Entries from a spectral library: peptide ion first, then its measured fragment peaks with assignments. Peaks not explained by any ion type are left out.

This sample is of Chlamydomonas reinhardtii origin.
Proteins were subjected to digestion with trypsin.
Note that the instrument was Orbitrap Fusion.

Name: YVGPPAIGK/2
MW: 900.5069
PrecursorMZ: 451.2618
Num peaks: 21
70.0657 381 imm P
72.0814 271 imm V
84.0812 159 imm K-17
86.0968 225 imm L/I
127.0868 89 internal GP-28
129.1021 188 y1-18
130.0859 86 y1-17
136.0754 999 imm Y
147.1126 190 y1
155.0812 81 internal GP
204.1345 34 y2
235.1436 853 a2
252.1326 40 internal GPP
263.1377 97 b2
317.2175 79 y3
323.1695 155 internal GPPA
436.2553 136 internal PPAIG
485.3060 125 y5
582.3658 65 y6
639.3804 438 y7
738.4434 39 y8
Probability: 0.99